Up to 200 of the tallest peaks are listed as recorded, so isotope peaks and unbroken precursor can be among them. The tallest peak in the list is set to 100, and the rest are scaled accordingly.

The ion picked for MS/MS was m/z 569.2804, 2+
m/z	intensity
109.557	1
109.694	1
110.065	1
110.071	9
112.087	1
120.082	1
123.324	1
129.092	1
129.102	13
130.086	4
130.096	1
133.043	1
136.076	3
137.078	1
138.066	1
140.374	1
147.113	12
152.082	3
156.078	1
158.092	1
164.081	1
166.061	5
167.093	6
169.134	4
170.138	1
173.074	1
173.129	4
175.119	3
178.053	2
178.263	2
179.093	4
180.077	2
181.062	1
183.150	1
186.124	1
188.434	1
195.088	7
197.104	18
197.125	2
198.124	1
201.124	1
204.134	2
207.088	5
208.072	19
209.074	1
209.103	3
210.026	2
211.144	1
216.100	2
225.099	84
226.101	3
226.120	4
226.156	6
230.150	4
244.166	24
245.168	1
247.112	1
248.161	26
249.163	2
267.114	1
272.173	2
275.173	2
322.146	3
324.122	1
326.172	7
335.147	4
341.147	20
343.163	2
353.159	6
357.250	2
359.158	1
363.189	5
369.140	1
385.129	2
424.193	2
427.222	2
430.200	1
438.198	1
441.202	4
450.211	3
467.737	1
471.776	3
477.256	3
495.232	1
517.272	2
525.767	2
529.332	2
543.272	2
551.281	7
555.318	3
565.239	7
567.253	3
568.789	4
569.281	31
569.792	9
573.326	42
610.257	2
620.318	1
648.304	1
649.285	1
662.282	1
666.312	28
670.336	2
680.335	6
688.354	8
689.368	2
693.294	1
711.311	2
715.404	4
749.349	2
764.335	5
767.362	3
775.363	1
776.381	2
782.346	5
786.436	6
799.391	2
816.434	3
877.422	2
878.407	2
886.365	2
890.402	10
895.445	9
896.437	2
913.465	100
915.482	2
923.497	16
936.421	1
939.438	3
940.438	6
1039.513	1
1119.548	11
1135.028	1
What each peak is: 147.113 [y1 +K] | 248.161 [y2 +T] | 363.189 [y3 +D] | 573.326 [y5 +PI] | 688.354 [y6 +D] | 913.465 [y8 +PQ] | 525.767 [y9++ +H] | 225.099 [b2 +SH] | 450.211 [b4 +PQ] | 565.239 [b5 +D] | 890.402 [b8 +PID] | 129.102 [y1-H2O] | 130.086 [y1-NH3] | 230.150 [y2-H2O] | 555.318 [y5-H2O] | 670.336 [y6-H2O] | 799.391 [y7-NH3] | 896.437 [y8-NH3] | 207.088 [b2-H2O] | 197.104 [a2] | 569.281 [p++] | 183.150 [int PI-CO] | 198.124 [int PQ-CO] | 211.144 [int PI] | 226.120 [int PQ] | 326.172 [int DPI] | 341.147 [int PQD] | 427.222 [int PIDT] | 438.198 [int PQDP] | 441.202 [int DPID] | 551.281 [int PQDPI] | 666.312 [int PQDPID] | 110.071 [H immonium] | 226.101 [b2 isotope] | 249.163 [y2 isotope]
Rank 1: SHPQDPIDTK
Confidence: 99%
Formula: C48H76N14O18; Precursor mass error: +0.0 ppm; Bond coverage: 7 of 9; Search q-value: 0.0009; Protein: Glutamine--tRNA ligase (Qars1, Q8BML9); Species: Mus musculus; Observed mass: 1136.546 Da; Order taken from the database: P3-Q4, P6-I7

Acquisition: Organism: Mus musculus. Conditions of this sample: strain: EGFP-SSC cell line; material: spermatogonial stem cell lysate; treatment: H3S10ph peptide bait; time: 48 h differentiation co-culture; extract: biotin-streptavidin peptide pull-down, on-bead digest. The enzyme used for digestion was trypsin. Spectra were acquired on Orbitrap Fusion Lumos. Peaks come from MaxQuant's processed lists, in which most multiply charged fragments are given as 1+.